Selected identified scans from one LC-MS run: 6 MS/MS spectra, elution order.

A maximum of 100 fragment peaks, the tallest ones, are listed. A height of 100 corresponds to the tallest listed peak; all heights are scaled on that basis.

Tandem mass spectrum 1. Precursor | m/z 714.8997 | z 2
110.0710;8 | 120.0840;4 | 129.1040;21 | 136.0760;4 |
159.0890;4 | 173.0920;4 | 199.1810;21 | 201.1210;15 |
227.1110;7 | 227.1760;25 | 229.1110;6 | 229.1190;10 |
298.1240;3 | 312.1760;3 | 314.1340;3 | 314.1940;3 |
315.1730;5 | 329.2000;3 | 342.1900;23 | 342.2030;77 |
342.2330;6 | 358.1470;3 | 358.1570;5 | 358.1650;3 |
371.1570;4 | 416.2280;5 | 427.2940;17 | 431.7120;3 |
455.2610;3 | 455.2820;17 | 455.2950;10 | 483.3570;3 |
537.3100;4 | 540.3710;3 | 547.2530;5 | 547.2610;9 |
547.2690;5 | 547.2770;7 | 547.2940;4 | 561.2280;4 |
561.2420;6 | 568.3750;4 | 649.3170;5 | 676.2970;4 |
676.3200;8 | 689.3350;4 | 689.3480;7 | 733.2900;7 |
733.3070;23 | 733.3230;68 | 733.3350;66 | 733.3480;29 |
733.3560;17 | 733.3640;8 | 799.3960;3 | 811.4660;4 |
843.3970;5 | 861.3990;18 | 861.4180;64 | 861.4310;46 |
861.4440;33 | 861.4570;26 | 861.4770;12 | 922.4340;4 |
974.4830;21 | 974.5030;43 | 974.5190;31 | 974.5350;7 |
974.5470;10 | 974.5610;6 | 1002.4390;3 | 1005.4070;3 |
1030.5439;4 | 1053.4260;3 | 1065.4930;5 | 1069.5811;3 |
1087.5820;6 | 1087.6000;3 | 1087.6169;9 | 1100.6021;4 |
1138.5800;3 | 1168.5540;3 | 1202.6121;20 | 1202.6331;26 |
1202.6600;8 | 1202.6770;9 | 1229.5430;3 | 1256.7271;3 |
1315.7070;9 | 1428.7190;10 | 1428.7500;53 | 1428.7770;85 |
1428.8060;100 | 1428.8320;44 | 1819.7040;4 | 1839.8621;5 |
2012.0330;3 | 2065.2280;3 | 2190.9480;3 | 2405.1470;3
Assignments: 173.0920 y2, 329.2000 y3, 416.2280 y4, 547.2690 y5, 676.2970 y6, 733.3350 y7, 861.4310 y8, 974.5030 y9, 1087.6000 y10, 1202.6121 y11, 1315.7070 y12, 227.1760 b2, 342.2030 b3, 455.2820 b4, 568.3750 b5, 1100.6021 b10, 1256.7271 b11, 312.1760 y3-NH3, 358.1650 y7-H2O 2+, 843.3970 y8-H2O, 1069.5811 y10-H2O, 199.1810 a2, 427.2940 a4, 540.3710 a5, 1428.8060 parent
Call: ILDIIKGEMSRPG
Conf.: 0.99
PTMs: none; Mass error: +2.9 ppm; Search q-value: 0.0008

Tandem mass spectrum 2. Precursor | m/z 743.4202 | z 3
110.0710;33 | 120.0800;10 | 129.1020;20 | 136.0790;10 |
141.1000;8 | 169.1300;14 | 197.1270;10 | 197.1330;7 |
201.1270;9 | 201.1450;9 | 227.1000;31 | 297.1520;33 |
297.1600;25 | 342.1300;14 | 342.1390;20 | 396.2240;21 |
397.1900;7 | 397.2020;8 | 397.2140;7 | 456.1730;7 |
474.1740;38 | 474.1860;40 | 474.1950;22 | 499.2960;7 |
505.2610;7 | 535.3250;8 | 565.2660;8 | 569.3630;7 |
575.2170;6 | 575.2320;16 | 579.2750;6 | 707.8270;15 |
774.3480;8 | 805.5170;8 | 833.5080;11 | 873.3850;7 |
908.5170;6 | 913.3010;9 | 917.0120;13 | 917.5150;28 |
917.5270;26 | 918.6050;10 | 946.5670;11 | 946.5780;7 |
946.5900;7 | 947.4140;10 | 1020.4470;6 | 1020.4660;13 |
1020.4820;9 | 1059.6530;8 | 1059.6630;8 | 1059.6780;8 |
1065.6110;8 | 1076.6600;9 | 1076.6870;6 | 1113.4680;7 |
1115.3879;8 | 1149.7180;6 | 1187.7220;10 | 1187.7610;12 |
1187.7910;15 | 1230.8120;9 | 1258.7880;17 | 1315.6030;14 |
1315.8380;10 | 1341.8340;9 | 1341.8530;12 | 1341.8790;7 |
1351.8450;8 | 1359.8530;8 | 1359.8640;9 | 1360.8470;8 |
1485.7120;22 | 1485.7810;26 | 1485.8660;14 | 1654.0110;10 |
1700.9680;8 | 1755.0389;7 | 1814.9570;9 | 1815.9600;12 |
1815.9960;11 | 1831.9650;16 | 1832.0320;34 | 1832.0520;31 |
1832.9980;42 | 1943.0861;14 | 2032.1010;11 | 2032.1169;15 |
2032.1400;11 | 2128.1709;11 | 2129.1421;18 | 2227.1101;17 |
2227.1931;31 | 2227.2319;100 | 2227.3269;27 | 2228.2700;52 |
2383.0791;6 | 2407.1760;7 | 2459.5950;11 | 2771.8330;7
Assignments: 474.1860 y4, 575.2320 y5, 774.3480 y7, 1832.9980 y17, 917.0120 y17 2+, 2032.1169 y19, 2129.1421 y20, 197.1270 b2, 396.2240 b4, 1341.8340 b13, 1654.0110 b16, 1755.0389 b17, 456.1730 y4-H2O, 1814.9570 y17-H2O, 1815.9960 y17-NH3, 908.5170 y17-NH3 2+, 1943.0861 y18-H2O, 917.5270 b18-H2O 2+, 169.1300 a2, 297.1520 internal-PAQ, 342.1300 internal-PED, 1815.9600 y17-H2O iso1
Call: VPAQPLGPRAQLLLKATPEDN
Conf.: 0.90
PTMs: none; Mass error: +2.8 ppm; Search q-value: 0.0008

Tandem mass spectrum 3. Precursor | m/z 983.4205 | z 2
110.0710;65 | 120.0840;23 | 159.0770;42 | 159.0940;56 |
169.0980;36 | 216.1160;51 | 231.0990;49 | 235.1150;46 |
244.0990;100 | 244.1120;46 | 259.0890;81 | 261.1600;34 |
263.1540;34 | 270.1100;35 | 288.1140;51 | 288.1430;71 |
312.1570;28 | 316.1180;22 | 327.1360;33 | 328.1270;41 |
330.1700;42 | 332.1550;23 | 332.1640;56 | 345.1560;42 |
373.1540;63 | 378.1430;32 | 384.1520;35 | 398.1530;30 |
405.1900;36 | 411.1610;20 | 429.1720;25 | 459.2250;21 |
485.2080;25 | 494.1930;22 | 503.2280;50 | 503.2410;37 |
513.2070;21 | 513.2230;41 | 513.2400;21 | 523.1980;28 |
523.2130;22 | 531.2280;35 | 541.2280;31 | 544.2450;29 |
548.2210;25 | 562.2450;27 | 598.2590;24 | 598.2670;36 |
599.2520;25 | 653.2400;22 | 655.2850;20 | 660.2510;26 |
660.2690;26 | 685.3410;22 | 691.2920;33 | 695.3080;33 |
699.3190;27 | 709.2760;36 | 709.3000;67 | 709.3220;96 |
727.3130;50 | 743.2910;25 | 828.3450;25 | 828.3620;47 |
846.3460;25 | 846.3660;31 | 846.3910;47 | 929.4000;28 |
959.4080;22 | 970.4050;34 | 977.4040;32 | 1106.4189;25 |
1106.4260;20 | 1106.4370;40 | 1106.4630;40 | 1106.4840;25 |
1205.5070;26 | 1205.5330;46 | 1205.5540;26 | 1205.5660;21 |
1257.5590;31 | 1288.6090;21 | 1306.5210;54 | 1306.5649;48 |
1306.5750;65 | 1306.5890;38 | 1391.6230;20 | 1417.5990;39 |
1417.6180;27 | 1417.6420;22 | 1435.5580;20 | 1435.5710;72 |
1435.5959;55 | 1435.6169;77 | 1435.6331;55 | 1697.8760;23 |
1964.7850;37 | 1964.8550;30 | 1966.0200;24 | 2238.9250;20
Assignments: 378.1430 y3, 541.2280 y4, 709.3000 y6, 846.3660 y7, 977.4040 y8, 1106.4370 y9, 1205.5070 y10, 1306.5649 y11, 1435.5959 y12, 159.0770 b2, 288.1140 b3, 531.2280 b5, 660.2690 b6, 1257.5590 b11, 259.0890 y2-H2O, 523.1980 y4-H2O, 691.2920 y6-H2O, 828.3450 y7-H2O, 959.4080 y8-H2O, 1417.5990 y12-H2O, 270.1100 b3-H2O, 327.1360 b4-H2O, 513.2070 b5-H2O, 743.2910 b7-H2O, 503.2280 a5, 312.1570 internal-ETV-H2O, 330.1700 internal-ETV, 332.1640 internal-PAY, 373.1540 internal-EGW, 398.1530 internal-EMH, 562.2450 internal-PAYTE, 110.0710 imm(H), 159.0940 imm(W)
Call: TGEGWETVEMHPAYTEE
Conf.: 0.99
PTMs: none; Mass error: +8.5 ppm; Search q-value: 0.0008

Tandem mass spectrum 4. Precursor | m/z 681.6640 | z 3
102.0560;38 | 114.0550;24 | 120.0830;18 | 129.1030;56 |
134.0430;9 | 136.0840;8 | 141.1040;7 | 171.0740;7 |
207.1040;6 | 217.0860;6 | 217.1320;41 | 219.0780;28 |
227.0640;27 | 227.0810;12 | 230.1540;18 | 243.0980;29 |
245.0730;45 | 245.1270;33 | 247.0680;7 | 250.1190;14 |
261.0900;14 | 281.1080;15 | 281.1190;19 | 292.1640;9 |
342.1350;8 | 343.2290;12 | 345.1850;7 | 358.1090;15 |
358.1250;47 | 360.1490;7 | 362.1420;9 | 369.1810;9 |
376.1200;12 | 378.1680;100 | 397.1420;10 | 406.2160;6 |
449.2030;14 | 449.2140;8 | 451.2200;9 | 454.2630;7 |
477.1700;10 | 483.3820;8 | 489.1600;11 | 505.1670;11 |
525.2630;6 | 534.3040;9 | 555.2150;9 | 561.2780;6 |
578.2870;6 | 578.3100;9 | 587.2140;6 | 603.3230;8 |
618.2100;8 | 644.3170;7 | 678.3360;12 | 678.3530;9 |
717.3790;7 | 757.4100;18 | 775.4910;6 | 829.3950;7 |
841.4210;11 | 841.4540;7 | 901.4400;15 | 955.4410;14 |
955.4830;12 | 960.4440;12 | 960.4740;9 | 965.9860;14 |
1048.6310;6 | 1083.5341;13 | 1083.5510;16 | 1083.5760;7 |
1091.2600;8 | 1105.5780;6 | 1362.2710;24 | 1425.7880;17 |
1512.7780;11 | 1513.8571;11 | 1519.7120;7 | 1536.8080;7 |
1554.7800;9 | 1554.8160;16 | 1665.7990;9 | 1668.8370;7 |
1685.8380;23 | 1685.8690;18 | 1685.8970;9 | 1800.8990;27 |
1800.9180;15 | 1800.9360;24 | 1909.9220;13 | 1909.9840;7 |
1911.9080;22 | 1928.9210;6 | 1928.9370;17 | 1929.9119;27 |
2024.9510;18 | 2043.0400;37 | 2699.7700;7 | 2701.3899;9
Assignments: 134.0430 y1, 281.1080 y2, 378.1680 y3, 449.2030 y4, 678.3530 y6, 841.4210 y7, 955.4410 y8, 1083.5510 y9, 1425.7880 y12, 1554.8160 y13, 1685.8690 y14, 1800.8990 y15, 1929.9119 y16, 114.0550 b1, 243.0980 b2, 358.1250 b3, 489.1600 b4, 618.2100 b5, 960.4440 b8, 1665.7990 b14, 1909.9220 b16, 955.4830 b16 2+, 360.1490 y3-H2O, 1536.8080 y13-H2O, 1668.8370 y14-NH3, 1911.9080 y16-H2O, 343.2290 internal-TKI, 358.1090 internal-EDM-H2O, 362.1420 internal-MET, 376.1200 internal-EDM, 406.2160 internal-KNY, 477.1700 internal-DMET, 505.1670 internal-EDME, 534.3040 internal-KNYK, 102.0560 imm(E), 120.0830 imm(F)
Call: [+42.0106]-AEDMETKIKNYKTAPFD
Conf.: 0.99
PTMs: acetylation on the N-terminus; Mass error: +1.7 ppm; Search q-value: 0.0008

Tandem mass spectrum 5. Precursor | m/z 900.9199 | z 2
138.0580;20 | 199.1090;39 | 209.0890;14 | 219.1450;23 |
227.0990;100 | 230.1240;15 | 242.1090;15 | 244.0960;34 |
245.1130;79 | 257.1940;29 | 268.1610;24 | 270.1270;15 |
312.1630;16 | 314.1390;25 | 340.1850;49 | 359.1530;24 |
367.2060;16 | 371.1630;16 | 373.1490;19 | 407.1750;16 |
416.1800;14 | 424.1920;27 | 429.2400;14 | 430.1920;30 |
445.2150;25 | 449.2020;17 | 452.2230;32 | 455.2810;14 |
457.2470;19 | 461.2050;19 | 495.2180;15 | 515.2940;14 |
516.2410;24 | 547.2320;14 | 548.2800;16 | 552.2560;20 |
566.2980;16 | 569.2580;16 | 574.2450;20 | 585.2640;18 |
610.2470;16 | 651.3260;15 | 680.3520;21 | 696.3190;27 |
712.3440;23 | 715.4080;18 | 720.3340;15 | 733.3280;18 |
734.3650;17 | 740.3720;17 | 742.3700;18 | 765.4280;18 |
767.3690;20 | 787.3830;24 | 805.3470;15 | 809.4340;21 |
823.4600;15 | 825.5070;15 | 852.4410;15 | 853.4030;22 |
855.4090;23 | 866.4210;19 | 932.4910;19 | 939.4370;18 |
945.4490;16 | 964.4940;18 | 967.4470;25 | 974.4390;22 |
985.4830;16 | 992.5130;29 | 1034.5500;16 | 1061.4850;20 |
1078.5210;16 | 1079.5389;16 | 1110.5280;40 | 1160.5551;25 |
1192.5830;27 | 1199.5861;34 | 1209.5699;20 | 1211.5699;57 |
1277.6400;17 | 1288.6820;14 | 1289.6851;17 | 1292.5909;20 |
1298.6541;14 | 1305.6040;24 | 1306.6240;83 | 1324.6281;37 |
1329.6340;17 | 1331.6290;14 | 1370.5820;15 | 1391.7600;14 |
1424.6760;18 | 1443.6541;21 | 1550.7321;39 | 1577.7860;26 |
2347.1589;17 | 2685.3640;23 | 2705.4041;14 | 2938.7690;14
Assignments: 245.1130 y2, 359.1530 y3, 696.3190 y6, 809.4340 y7, 1110.5280 y10, 1211.5699 y11, 1324.6281 y12, 1550.7321 y14, 1329.6340 b12, 227.0990 y2-H2O, 547.2320 y10-NH3 2+, 1306.6240 y12-H2O, 767.3690 y14-NH3 2+, 974.4390 b9-H2O, 1424.6760 b13-H2O, 340.1850 internal-PEL, 452.2230 internal-HSLN, 495.2180 internal-EDIH
Call: SYPELTGEDIHSLNPE
Conf.: 0.99
PTMs: none; Mass error: +2.1 ppm; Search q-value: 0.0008

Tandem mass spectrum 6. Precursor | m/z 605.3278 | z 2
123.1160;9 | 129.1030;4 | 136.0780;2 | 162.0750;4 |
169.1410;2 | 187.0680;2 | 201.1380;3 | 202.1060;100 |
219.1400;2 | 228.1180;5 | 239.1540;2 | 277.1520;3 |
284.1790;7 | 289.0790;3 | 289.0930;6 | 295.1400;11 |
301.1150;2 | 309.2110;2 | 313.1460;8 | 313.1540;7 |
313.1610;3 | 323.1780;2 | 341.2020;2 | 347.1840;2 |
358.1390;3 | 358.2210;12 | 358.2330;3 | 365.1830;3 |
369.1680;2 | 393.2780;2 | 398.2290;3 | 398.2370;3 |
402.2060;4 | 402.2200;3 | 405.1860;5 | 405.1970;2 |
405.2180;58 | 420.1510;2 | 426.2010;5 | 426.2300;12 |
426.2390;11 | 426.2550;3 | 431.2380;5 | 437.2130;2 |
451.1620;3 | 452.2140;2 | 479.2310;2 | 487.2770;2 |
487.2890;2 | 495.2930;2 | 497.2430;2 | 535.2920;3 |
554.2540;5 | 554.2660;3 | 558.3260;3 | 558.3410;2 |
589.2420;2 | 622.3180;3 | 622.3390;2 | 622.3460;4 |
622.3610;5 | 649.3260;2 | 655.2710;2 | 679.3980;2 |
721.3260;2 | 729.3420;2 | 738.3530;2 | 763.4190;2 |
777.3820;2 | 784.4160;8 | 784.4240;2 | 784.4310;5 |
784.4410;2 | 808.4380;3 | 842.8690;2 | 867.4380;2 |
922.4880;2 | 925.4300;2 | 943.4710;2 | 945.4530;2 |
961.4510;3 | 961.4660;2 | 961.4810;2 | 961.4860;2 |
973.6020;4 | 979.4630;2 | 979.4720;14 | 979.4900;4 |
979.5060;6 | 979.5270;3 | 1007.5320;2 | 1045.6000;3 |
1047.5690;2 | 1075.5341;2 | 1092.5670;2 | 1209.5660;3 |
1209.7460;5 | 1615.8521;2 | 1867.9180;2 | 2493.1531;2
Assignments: 402.2200 y4, 784.4160 y8, 313.1540 b3, 426.2390 b4, 622.3610 b6, 679.3980 b7, 808.4380 b8, 922.4880 b9, 979.4900 b10, 1092.5670 b11, 1007.5320 y10-H2O, 295.1400 b3-H2O, 961.4810 b10-H2O, 1075.5341 b11-NH3, 398.2370 a4
Call: PSQLPVGENGIV
Conf.: 0.90
PTMs: none; Mass error: +0.8 ppm; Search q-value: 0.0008

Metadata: Organism: Homo sapiens. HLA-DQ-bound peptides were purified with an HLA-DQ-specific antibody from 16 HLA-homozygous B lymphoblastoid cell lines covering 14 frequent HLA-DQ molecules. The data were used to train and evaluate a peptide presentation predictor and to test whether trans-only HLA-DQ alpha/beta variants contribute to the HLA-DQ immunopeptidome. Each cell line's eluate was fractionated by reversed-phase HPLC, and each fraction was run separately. HLA-DQ affinity purification with SPVL3 antibody from cell pellets, acid elution, offline C18 RP-HPLC fractionation at pH 2 (2-min fractions), with iRT peptides added; nanoLC C18 gradient, TripleTOF 5600, positive mode IDA with CID. Experimental condition: run type: fraction series; strain: IHW09100; material: HLA-homozygous B lymphoblastoid cells; medium: RPMI with 15% fetal bovine serum and sodium pyruvate; extract: HLA-DQ-bound peptides (SPVL3 antibody affinity eluate); fraction: RP-HPLC fraction 21. The experiment did not involve protease digestion of the sample. The instrument in this experiment was TripleTOF 5600.